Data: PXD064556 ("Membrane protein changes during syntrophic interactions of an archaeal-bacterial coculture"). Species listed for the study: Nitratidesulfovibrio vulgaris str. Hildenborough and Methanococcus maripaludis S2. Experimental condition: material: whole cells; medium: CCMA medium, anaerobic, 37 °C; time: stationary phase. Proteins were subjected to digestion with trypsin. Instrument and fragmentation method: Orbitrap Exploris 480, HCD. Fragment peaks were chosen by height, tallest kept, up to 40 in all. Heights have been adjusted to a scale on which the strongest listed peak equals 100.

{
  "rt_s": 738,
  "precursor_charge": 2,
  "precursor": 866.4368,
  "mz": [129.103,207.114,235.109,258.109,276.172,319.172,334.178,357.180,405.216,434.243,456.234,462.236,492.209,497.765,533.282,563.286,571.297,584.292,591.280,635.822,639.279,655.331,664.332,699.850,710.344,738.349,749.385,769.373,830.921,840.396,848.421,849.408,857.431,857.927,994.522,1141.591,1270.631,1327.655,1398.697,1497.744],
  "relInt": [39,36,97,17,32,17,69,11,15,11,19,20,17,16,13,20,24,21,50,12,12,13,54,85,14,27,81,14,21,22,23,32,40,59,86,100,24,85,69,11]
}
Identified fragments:
| m/z | ion |
|---|---|
| 207.114 | a2 |
| 235.109 | b2 |
| 258.109 | internal AGE |
| 276.172 | internal FK |
| 319.172 | y3 |
| 334.178 | b3 |
| 357.180 | internal VAGE |
| 405.216 | b4 |
| 434.243 | a5 |
| 456.234 | y4 |
| 462.236 | b5 |
| 497.765 | y10^2 |
| 563.286 | a6 |
| 571.297 | y11^2 |
| 584.292 | y6 |
| 591.280 | b6 |
| 635.822 | y12^2 |
| 655.331 | y7 |
| 664.332 | y13^2 |
| 699.850 | y14^2 |
| 738.349 | b7 |
| 749.385 | y15^2 |
| 769.373 | y8 |
| 830.921 | y16^2 |
| 857.431 | precursor-H2O^2 |
| 857.927 | precursor-NH3^2 |
| 994.522 | y10 |
| 1141.591 | y11 |
| 1270.631 | y12 |
| 1327.655 | y13 |
| 1398.697 | y14 |
Peptide call: AYVAGEFKPNAGAHSGR - 98%
Formula: C76H114N24O23; Theoretical neutral mass: 1730.8489 Da; Mass error: +5.9 ppm; Share of listed intensity explained: 87%; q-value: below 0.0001